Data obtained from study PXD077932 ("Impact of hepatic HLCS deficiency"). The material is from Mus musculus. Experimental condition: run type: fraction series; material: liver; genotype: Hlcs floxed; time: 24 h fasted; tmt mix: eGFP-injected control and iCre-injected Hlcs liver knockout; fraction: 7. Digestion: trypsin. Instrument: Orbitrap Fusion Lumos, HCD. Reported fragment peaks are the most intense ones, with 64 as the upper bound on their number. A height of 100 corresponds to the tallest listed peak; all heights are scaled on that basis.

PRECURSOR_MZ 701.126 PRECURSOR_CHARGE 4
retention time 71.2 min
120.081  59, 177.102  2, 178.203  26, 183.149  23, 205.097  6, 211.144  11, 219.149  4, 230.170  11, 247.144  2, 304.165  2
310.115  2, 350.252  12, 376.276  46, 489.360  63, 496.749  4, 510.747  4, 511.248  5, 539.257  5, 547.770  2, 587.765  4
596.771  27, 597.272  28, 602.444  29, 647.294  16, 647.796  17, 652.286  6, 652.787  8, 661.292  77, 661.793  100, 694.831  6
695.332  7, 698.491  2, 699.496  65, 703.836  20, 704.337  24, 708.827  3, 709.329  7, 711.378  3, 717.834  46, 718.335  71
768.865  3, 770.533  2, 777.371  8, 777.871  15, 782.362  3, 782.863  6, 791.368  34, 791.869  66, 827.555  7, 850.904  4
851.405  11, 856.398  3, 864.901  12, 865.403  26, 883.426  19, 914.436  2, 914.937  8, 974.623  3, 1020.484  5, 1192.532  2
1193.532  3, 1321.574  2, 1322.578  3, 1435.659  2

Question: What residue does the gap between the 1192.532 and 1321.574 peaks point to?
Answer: Here the gap is 129.042, a match for glutamate (E) with its residue mass of 129.043.

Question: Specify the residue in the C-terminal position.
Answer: K (lysine).

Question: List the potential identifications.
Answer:
* RPQTVEGDHGDEIFFVFGAPLLK[TMT6plex]	99%

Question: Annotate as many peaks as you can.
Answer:
376.276	y1
489.360	y2
602.444	y3
699.496	y4
350.252	y4²⁺
770.533	y5
827.555	y6
974.623	y7
711.378	b6
883.426	b8
1020.484	b9
510.747	b9²⁺
539.257	b10²⁺
1192.532	b11
596.771	b11²⁺
1321.574	b12
661.292	b12²⁺
717.834	b13²⁺
791.368	b14²⁺
864.901	b15²⁺
914.436	b16²⁺
587.765	b11-H2O²⁺
652.286	b12-H2O²⁺
708.827	b13-H2O²⁺
782.362	b14-H2O²⁺
177.102	FG-CO internal
183.149	PL-CO internal
205.097	FG internal
211.144	PL internal
219.149	FV-CO internal
247.144	FV internal
304.165	VFG internal
310.115	GDH internal
120.081	Imm-F
230.170	tag ion
511.248	b9²⁺+i
597.272	b11²⁺+i
652.787	b12-H2O²⁺+i
661.793	b12²⁺+i
718.335	b13²⁺+i
782.863	b14-H2O²⁺+i
1193.532	b11+i
1322.578	b12+i

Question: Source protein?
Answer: Carboxylesterase 1C (Ces1c, P23953), residues 447 to 469.

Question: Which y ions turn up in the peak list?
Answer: y1, y2, y3, y4, y5, y6 and y7.

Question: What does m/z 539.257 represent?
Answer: m/z 539.257 is b10²⁺: the first 10 residues (RPQTVEGDHG), charge 2+.